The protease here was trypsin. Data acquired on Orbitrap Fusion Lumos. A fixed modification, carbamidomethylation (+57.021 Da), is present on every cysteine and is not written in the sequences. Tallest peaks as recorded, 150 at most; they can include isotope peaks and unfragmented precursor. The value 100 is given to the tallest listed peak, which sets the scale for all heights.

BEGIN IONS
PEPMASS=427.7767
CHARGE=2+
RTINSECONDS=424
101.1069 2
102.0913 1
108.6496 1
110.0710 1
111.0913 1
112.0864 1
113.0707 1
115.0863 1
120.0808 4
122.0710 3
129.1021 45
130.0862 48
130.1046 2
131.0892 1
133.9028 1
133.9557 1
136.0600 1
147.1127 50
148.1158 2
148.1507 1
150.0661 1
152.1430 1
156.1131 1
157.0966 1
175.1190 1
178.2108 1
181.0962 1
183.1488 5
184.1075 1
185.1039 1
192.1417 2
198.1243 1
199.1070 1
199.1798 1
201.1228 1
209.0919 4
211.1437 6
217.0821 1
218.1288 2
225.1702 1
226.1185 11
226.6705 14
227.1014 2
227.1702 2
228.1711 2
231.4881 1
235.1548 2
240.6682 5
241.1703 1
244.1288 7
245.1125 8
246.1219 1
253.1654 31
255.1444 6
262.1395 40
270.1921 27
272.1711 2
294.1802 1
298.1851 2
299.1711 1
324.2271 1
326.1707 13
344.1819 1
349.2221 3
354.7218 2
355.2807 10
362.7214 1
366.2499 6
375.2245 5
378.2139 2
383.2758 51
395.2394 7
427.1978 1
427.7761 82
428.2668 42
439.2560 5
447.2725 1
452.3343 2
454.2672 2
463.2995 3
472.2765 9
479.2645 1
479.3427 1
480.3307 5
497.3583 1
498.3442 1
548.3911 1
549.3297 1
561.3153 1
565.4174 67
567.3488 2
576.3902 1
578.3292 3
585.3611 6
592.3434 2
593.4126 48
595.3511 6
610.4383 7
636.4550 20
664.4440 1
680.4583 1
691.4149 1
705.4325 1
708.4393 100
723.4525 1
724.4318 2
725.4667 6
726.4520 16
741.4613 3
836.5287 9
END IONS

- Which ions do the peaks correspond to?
  147.1127: y1 +K
262.1395: y2 +D
375.2245: y3 +L
472.2765: y4 +P
585.3611: y5 +L
741.4613: y6 +R
270.1921: b2 +LR
383.2758: b3 +L
480.3307: b4 +P
240.6682: b4 2+
593.4126: b5 +L
708.4393: b6 +D
354.7218: b6 2+
129.1021: y1-H2O
130.0862: y1-NH3
244.1288: y2-H2O
245.1125: y2-NH3
454.2672: y4-H2O
567.3488: y5-H2O
723.4525: y6-H2O
724.4318: y6-NH3
362.7214: y6-NH3 2+
253.1654: b2-NH3
366.2499: b3-NH3
463.2995: b4-NH3
576.3902: b5-NH3
691.4149: b6-NH3
355.2807: a3
452.3343: a4
565.4174: a5
427.7761: precursor 2+
183.1488: int(LP-CO)
211.1437: int(LP)
324.2271: int(LPL)
326.1707: int(PLD)
439.2560: int(LPLD)
101.1069: immonium K
112.0864: immonium R-NH3
130.1046: y1-H2O isotope
131.0892: y1-NH3 isotope
148.1158: y1 isotope
241.1703: b4 2+ isotope

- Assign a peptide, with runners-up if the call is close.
  LRLPLDK
How sure: confident

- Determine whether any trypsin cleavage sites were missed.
  1 (after R2).

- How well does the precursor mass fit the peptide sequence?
  Theory gives m/z 427.7765; the error is then +0.4 ppm.

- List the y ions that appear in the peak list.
  y1, y2, y3, y4, y5 and y6.

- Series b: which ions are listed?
  b2, b3, b4, b5 and b6.